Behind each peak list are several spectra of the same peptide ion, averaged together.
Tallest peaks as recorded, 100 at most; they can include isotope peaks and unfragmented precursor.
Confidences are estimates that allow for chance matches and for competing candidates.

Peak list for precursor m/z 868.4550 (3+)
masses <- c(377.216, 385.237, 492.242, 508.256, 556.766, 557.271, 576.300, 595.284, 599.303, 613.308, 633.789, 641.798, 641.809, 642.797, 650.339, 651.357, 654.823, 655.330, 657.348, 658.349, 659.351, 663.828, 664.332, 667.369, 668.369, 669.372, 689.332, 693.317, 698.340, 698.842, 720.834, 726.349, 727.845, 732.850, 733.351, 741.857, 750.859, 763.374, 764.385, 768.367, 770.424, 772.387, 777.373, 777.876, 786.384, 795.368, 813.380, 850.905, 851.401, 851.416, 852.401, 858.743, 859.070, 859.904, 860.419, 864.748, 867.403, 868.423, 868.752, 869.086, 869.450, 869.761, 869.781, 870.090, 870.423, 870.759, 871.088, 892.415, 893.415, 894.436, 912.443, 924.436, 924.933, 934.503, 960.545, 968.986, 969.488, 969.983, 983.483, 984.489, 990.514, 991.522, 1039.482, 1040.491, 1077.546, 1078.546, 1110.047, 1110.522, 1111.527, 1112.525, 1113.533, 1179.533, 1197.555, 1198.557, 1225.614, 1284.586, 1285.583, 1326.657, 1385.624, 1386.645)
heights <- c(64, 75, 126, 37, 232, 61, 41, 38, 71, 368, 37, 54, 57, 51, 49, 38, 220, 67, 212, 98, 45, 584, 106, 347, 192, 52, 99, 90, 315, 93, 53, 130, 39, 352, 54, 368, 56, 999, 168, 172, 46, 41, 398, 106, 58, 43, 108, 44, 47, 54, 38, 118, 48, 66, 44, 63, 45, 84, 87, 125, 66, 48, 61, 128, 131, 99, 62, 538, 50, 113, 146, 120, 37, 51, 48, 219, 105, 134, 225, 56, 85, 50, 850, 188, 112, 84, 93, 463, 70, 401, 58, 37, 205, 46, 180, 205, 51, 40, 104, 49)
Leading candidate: ISALPGQPPVGFAQYSGYIPVDAAGK
Confidence: 0.90
PTMs: none; Formula: C121H183N29O35; Calculated mass: 2602.3431 Da; Cleavages seen: 7 of 25
Assigned peaks:
y7	657.348
y8	770.424
y10	990.514
y11	1077.546
y19++	968.986
y22++	1110.047
b4	385.237
b7	667.369
b10	960.545
y8-NH3++	377.216
y16-H2O++	813.380
b7-NH3	650.339
y7 isotope	658.349
y7 2nd isotope	659.351
b7 isotope	668.369
b7 2nd isotope	669.372
y19++ isotope	969.488
y19++ 2nd isotope	969.983
y10 isotope	991.522
y11 isotope	1078.546

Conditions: Biological source: Zea mays. Fragmentation = CID.